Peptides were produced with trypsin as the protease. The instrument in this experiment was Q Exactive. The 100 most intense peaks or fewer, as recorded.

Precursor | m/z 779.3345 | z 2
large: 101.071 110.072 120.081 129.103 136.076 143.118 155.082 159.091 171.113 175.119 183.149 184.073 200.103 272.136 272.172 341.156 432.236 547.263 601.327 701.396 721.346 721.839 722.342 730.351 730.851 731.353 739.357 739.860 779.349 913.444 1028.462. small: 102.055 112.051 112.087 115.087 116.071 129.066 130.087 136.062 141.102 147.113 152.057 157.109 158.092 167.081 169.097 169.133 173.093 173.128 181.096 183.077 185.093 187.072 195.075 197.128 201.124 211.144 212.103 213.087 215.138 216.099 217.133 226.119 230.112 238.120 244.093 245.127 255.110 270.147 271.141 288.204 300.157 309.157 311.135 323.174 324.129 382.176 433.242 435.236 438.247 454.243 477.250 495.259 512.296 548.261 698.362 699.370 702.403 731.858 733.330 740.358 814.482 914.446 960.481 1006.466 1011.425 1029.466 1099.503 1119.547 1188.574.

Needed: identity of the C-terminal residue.
That is arginine (R).

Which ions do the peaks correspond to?
175.119: y(1) +R; 432.236: y(3) +AW; 547.263: y(4) +D; 733.330: y(6) +AD; 1006.466: y(9) +SSV; 1119.547: y(10) +L; 272.136: b(2) +RD; 1011.425: b(9); 157.109: y(1)-H2O; 158.092: y(1)-NH3; 1188.574: y(11)-H3PO4; 255.110: b(2)-NH3; 341.156: b(3)-H3PO4; 454.243: b(4)-H3PO4; 913.444: b(9)-H3PO4; 1028.462: b(10)-H3PO4; 1099.503: b(11)-H3PO4; 730.351: parent-H3PO4^2; 112.087: immonium R-NH3; 159.091: immonium W; 433.242: y(3) isotope; 548.261: y(4) isotope; 730.851: parent-H3PO4^2 isotope; 731.353: parent-H3PO4^2 2nd isotope; 731.858: parent-H3PO4^2 3rd isotope; 914.446: b(9)-H3PO4 isotope; 1029.466: b(10)-H3PO4 isotope

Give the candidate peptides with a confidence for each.
RDS[Phospho]LSSVADDAWR (confident)

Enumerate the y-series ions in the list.
y1, y3, y4, y6, y9 and y10.

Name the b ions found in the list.
b2 and b9.

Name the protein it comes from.
C2H2 transcription factor (NCU05064, Q7RXC0), residues 420 to 432.

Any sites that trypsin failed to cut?
1, located after R1.